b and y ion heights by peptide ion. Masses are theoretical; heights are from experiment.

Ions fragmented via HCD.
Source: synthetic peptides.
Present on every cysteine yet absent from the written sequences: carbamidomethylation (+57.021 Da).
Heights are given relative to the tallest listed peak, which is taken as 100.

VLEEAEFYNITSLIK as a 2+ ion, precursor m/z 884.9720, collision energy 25
147.113 39 y(1)
213.160 84 b(2)
260.197 23 y(2)
342.202 44 b(3)
460.313 29 y(4)
471.245 19 b(4)
542.282 45 b(5)
561.361 33 y(5)
671.325 21 b(6)
778.896 18 y(13)++
788.488 50 y(7)
818.393 18 b(7)
951.551 100 y(8)
1098.619 80 y(9)
1227.662 66 y(10)
1298.699 56 y(11)
1427.742 27 y(12)
1556.784 26 y(13)

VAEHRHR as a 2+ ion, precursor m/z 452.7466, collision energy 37
171.113 16 b(2)
175.119 100 y(1)
303.173 26 y(4)++
312.178 18 y(2)
403.212 11 y(6)++
437.214 3 b(4)
593.315 12 b(5)
730.374 3 b(6)
805.418 2 y(6)

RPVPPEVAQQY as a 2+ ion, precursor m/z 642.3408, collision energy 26
182.081 13 y(1)
254.161 14 b(2)
310.140 43 y(2)
338.692 2 b(6)++
353.230 60 b(3)
388.227 24 b(7)++
423.745 30 b(8)++
438.198 9 y(3)
450.282 4 b(4)
487.775 39 b(9)++
509.235 6 y(4)
551.804 73 b(10)++
608.304 3 y(5)
676.378 39 b(6)
775.446 74 b(7)
834.399 2 y(7)
846.483 83 b(8)
931.452 37 y(8)
974.542 100 b(9)
1030.520 4 y(9)
1102.600 9 b(10)

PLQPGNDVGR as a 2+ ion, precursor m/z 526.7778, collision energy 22
175.119 1 y(1)
211.144 19 b(2)
232.140 3 y(2)
309.154 1 y(6)++
331.209 7 y(3)
339.203 87 b(3)
357.680 1 y(7)++
421.709 23 y(8)++
436.255 1 b(4)
446.236 2 y(4)
478.251 3 y(9)++
560.279 1 y(5)
617.300 2 y(6)
714.353 100 y(7)
722.347 3 b(7)
821.415 1 b(8)
842.411 16 y(8)
955.496 2 y(9)

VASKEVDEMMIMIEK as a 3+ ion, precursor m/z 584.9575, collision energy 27
147.113 15 y(1)
171.113 27 b(2)
258.145 9 b(3)
276.155 11 y(2)
317.186 4 y(5)++
382.706 14 y(6)++
389.239 20 y(3)
429.714 16 b(8)++
448.226 10 y(7)++
495.234 5 b(9)++
515.282 4 b(5)
520.280 53 y(4)
633.364 79 y(5)
729.378 18 b(7)
764.404 100 y(6)
791.880 69 y(13)++
827.398 55 y(14)++
858.420 73 b(8)
895.445 37 y(7)
989.461 39 b(9)
1024.488 10 y(8)
1120.501 16 b(10)
1139.515 9 y(9)
1238.583 4 y(10)
1367.625 5 y(11)

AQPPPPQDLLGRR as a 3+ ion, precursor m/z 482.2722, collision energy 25
175.119 2 y(1)
200.103 16 b(2)
297.156 1 b(3)
307.708 1 y(5)++
365.222 1 y(6)++
477.778 1 y(8)++
526.304 11 y(9)++
574.830 13 y(10)++
614.410 1 y(5)
623.357 100 y(11)++
1051.601 1 y(9)

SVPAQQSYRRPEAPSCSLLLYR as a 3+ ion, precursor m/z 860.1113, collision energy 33
175.119 100 y(1)
187.108 27 b(2)
451.266 15 y(3)
554.795 20 y(9)++
587.310 28 b(10)++
677.434 13 y(5)
700.357 52 b(12)++
859.462 12 y(14)++
951.450 14 b(17)++
1007.992 27 b(18)++
1064.534 43 b(19)++
1108.582 56 y(9)
1179.619 40 y(10)
1196.613 41 y(20)++
1202.608 40 b(21)++
1405.714 32 y(12)

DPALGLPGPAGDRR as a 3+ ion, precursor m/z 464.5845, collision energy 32
166.114 2 y(2)++
175.119 16 y(1)
213.087 26 b(2)
252.138 1 y(4)++
284.124 40 b(3)
331.220 18 y(2)
336.183 8 y(6)++
364.694 7 y(7)++
397.208 5 b(4)
413.220 100 y(8)++
454.230 4 b(5)
469.762 10 y(9)++
498.273 74 y(10)++
503.268 2 y(4)
554.815 50 y(11)++
567.314 2 b(6)
574.306 1 y(5)
590.333 38 y(12)++
609.317 2 b(13)++
638.860 2 y(13)++
671.358 2 y(6)
728.380 4 y(7)
825.433 7 y(8)

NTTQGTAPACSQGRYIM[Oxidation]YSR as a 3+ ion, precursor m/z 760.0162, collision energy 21
216.098 34 b(2)
317.146 6 b(3)
445.204 8 b(4)
502.226 3 b(5)
603.273 4 b(6)
638.809 2 y(10)++
674.310 4 b(7)
754.343 82 y(12)++
802.869 58 y(13)++
838.388 25 y(14)++
888.911 24 y(15)++
917.422 100 y(16)++
981.451 56 y(17)++
1031.975 45 y(18)++

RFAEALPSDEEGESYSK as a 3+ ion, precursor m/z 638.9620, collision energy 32
147.113 5 y(1)
234.145 11 y(2)
252.632 1 b(4)++
288.150 1 b(5)++
375.214 1 b(3)
397.208 7 y(3)
484.240 14 y(4)
504.257 20 b(4)
575.294 75 b(5)
613.283 3 y(5)
614.254 40 y(11)++
670.304 25 y(6)
688.378 100 b(6)
799.347 14 y(7)
872.462 2 b(8)
928.389 10 y(8)
987.489 6 b(9)
1043.416 13 y(9)
1116.532 2 b(10)
1130.448 24 y(10)
1227.501 22 y(11)

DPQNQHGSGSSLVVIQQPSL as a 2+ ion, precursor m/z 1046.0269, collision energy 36
110.071 2 H immonium
132.102 3 y(1)
213.087 1 b(2)
219.134 35 y(2)
316.187 100 y(3)
341.146 1 b(3)
444.245 10 y(4)
455.188 2 b(4)
504.710 2 b(10)++
548.226 9 b(11)++
572.304 3 y(5)
583.247 4 b(5)
604.768 24 b(12)++
654.302 26 b(13)++
685.388 1 y(6)
703.837 9 b(14)++
720.306 8 b(6)
777.327 4 b(7)
784.456 1 y(7)
864.359 3 b(8)
888.437 1 b(17)++
921.381 2 b(9)
1008.413 2 b(10)
1095.445 4 b(11)
1208.529 8 b(12)
1307.597 11 b(13)
1406.666 7 b(14)
1519.750 1 b(15)